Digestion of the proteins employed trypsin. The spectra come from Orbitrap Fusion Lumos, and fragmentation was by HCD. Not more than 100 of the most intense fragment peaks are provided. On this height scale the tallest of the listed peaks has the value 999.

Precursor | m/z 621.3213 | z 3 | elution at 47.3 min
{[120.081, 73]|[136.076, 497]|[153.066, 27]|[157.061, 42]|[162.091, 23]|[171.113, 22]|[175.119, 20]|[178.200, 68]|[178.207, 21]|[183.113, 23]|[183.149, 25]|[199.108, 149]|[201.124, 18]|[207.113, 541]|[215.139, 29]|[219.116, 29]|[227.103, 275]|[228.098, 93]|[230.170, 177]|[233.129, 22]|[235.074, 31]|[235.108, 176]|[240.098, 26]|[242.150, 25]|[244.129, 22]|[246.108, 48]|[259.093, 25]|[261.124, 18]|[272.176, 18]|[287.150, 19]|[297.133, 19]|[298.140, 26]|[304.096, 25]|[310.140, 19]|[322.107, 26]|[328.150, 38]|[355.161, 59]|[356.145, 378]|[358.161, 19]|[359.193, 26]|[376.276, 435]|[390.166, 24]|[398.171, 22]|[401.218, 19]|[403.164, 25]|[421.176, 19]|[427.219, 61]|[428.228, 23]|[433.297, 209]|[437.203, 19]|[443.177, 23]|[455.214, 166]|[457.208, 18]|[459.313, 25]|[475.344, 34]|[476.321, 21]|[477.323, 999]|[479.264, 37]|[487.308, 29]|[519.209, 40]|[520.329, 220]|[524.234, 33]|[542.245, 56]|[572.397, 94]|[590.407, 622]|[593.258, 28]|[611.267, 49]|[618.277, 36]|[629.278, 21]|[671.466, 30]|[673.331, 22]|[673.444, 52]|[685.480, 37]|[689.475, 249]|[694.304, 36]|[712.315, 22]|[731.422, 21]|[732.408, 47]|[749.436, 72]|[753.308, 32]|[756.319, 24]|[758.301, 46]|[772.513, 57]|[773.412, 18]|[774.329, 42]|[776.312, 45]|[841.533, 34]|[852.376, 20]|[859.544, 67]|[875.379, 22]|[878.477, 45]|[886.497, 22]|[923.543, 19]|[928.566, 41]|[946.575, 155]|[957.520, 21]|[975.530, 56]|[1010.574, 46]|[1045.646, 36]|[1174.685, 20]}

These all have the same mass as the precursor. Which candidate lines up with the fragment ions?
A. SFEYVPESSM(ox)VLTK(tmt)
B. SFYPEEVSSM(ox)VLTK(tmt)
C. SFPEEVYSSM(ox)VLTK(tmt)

Answer: B
b and y ions matched to peaks: 8 for A, 10 for B and 8 for C.

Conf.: 99%
Fragment matches: 120.08: imm F, 136.08: imm Y, 199.11: PE-28 internal, 207.11: a2, 215.14: LT internal, 227.10: PE internal, 230.17: tag ion, 233.13: YP-28 internal, 235.07: SM(ox) internal, 235.11: b2, 259.09: EE internal, 261.12: YP internal, 304.10: SSM(ox)-18 internal, 322.11: SSM(ox) internal, 356.15: PEE internal, 358.16: EEV internal, 376.28: y1, 390.17: YPE internal, 398.17: b3, 421.18: VSSM(ox) internal, 455.21: PEEV internal, 459.31: y2-18, 477.32: y2, 519.21: YPEE internal, 542.25: PEEVS internal, 572.40: y3-18, 590.41: y3, 629.28: PEEVSS internal, 671.47: y4-18, 689.48: y4, 753.31: b6, 772.51: y5-64, 852.38: b7, 859.54: y6-64, 923.54: y6, 946.58: y7-64, 1010.57: y7, 1045.65: y8-64, 1174.69: y9-64